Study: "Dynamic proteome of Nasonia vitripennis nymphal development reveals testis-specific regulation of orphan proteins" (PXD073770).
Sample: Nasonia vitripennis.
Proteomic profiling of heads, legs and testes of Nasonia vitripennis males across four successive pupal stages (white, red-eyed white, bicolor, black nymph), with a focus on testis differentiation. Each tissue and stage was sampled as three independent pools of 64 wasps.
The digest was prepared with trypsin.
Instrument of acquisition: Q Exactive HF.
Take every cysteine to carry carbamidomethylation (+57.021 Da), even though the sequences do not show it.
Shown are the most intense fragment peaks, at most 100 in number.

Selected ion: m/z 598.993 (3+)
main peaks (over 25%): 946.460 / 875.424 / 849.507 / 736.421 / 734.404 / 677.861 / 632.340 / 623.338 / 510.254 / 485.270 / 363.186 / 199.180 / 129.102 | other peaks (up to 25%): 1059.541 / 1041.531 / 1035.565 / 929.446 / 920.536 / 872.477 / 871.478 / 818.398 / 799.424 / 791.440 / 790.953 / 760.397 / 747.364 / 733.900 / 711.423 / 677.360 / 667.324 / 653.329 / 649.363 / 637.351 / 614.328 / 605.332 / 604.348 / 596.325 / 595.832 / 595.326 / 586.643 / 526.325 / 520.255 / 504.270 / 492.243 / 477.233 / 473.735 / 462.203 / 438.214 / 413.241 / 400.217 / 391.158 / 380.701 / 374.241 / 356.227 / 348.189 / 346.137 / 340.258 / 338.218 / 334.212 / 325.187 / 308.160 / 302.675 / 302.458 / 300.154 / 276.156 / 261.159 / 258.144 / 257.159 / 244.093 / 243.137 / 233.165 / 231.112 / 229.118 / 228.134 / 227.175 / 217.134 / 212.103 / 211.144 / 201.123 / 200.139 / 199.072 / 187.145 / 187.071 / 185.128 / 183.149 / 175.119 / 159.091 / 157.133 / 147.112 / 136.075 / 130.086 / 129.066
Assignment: GAKVEFQDALILFSEK
Reliability: 0.99
Modifications: none
Molecular formula: C83H131N19O25
Share of listed intensity explained: 73%
Bond coverage: 14 of 15
Species: Nasonia vitripennis
Measured neutral mass: 1793.957 Da
Interpreted peaks:
  147.112 y(1)
  276.156 y(2)
  363.186 y(3)
  510.254 y(4)
  623.338 y(5)
  736.421 y(6)
  849.507 y(7)
  920.536 y(8)
  1035.565 y(9)
  129.066 b(2)
  257.159 b(3)
  356.227 b(4)
  485.270 b(5)
  243.137 b(5)²⁺
  632.340 b(6)
  760.397 b(7)
  380.701 b(7)²⁺
  875.424 b(8)
  438.214 b(8)²⁺
  946.460 b(9)
  473.735 b(9)²⁺
  1059.541 b(10)
  129.102 y(1)-H2O
  130.086 y(1)-NH3
  258.144 y(2)-H2O
  492.243 y(4)-H2O
  605.332 y(5)-H2O
  338.218 b(4)-H2O
  614.328 b(6)-H2O
  308.160 b(6)-NH3²⁺
  929.446 b(9)-NH3
  1041.531 b(10)-H2O
  157.133 internal AL-CO
  185.128 internal AL
  187.071 internal DA
  199.180 internal LI-CO
  200.139 internal AK
  201.123 internal VE-CO
  227.175 internal LI
  229.118 internal VE
  233.165 internal LF-CO
  244.093 internal QD
  261.159 internal LF
  300.154 internal DAL
  340.258 internal LIL
  348.189 internal LFS
  374.241 internal ILF
  391.158 internal FQD
  413.241 internal DALI
  477.233 internal LFSE